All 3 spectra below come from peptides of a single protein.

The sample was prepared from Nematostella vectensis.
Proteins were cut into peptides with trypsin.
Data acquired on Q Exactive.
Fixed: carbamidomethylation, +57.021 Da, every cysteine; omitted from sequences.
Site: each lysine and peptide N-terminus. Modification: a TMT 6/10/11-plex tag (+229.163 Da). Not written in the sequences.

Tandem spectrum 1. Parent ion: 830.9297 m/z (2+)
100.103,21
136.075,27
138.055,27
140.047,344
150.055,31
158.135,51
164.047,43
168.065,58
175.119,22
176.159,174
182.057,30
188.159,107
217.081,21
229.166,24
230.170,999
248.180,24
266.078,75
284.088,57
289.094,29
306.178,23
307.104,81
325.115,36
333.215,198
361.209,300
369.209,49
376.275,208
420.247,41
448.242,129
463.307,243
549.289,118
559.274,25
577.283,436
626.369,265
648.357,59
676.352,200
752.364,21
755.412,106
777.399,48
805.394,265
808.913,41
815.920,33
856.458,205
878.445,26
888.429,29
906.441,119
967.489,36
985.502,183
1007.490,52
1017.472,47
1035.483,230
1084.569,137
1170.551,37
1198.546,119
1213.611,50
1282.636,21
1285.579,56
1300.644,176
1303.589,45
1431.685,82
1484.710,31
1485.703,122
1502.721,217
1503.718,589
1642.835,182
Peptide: MSEVETEYSK, firm, 99%
Interpreted peaks:
* 376.28 = y1
* 463.31 = y2
* 626.37 = y3
* 755.41 = y4
* 856.46 = y5
* 985.50 = y6
* 1084.57 = y7
* 1213.61 = y8
* 1300.64 = y9
* 361.21 = b1
* 448.24 = b2
* 577.28 = b3
* 676.35 = b4
* 805.39 = b5
* 906.44 = b6
* 1035.48 = b7
* 1198.55 = b8
* 1285.58 = b9
* 967.49 = y6-H2O
* 1282.64 = y9-H2O
* 559.27 = b3-H2O
* 888.43 = b6-H2O
* 1017.47 = b7-H2O
* 333.22 = a1
* 420.25 = a2
* 549.29 = a3
* 648.36 = a4
* 777.40 = a5
* 878.45 = a6
* 1007.49 = a7
* 1170.55 = a8
* 217.08 = SE internal
* 136.08 = Y immonium
* 230.17 = whole tag

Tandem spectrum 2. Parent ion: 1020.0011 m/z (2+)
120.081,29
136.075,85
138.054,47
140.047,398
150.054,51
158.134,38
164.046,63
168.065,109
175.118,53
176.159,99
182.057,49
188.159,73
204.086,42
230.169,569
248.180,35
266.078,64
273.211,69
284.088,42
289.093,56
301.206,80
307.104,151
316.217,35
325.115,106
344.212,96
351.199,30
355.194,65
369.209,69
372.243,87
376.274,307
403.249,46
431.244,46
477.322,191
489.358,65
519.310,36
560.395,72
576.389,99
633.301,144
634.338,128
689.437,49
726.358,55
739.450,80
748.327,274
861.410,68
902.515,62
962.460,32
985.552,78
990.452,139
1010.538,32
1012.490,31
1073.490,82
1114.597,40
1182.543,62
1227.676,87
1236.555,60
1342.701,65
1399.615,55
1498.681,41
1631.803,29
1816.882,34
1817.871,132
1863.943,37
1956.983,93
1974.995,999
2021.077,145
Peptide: NSSDDLEM[Oxidation]YYVTK, firm, 99%
Interpreted peaks:
* 376.27 = y1
* 477.32 = y2
* 576.39 = y3
* 739.45 = y4
* 902.52 = y5
* 344.21 = b1
* 431.24 = b2
* 633.30 = b4
* 748.33 = b5
* 861.41 = b6
* 990.45 = b7
* 985.55 = y6-CH4SO
* 1114.60 = y7-CH4SO
* 1227.68 = y8-CH4SO
* 1342.70 = y9-CH4SO
* 1631.80 = y12-CH4SO
* 1073.49 = b8-CH4SO
* 1236.56 = b9-CH4SO
* 1399.62 = b10-CH4SO
* 1498.68 = b11-CH4SO
* 316.22 = a1
* 403.25 = a2
* 962.46 = a7
* 136.08 = Y immonium
* 230.17 = whole tag

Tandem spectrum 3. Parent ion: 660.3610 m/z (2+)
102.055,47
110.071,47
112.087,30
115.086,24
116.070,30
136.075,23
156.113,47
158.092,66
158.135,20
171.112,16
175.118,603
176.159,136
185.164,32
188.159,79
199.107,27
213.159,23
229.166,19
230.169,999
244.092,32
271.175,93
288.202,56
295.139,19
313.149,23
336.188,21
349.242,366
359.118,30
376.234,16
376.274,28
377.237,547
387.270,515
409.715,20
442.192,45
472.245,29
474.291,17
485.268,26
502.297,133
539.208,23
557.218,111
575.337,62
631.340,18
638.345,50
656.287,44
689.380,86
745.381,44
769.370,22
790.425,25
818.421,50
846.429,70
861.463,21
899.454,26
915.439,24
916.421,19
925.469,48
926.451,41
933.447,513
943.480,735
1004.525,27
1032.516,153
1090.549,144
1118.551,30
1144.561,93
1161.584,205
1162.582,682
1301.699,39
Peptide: FPTNEDVIR, firm, 99%
Interpreted peaks:
* 175.12 = y1
* 288.20 = y2
* 387.27 = y3
* 502.30 = y4
* 631.34 = y5
* 745.38 = y6
* 846.43 = y7
* 943.48 = y8
* 472.25 = y8^2+
* 377.24 = b1
* 474.29 = b2
* 575.34 = b3
* 689.38 = b4
* 818.42 = b5
* 933.45 = b6
* 1032.52 = b7
* 158.09 = y1-NH3
* 271.18 = y2-NH3
* 485.27 = y4-NH3
* 925.47 = y8-H2O
* 926.45 = y8-NH3
* 915.44 = b6-H2O
* 916.42 = b6-NH3
* 349.24 = a1
* 790.43 = a5
* 1004.53 = a7
* 171.11 = PT-CO internal
* 185.16 = VI-CO internal
* 199.11 = PT internal
* 213.16 = VI internal
* 244.09 = NE internal
* 295.14 = PTN-H2O internal
* 313.15 = PTN internal
* 359.12 = NED internal
* 442.19 = PTNE internal
* 557.22 = PTNED internal
* 656.29 = PTNEDV internal
* 102.06 = E immonium
* 112.09 = R-NH3 immonium
* 230.17 = whole tag

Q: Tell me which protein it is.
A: Uncharacterized protein (NEMVEDRAFT_v1g88221, A7RNI7).

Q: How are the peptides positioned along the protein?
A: MSEVETEYSK (41-50), NSSDDLEMYYVTK (382-394), FPTNEDVIR (528-536).

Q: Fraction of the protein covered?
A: That is 32 of 712 residues, so 4%.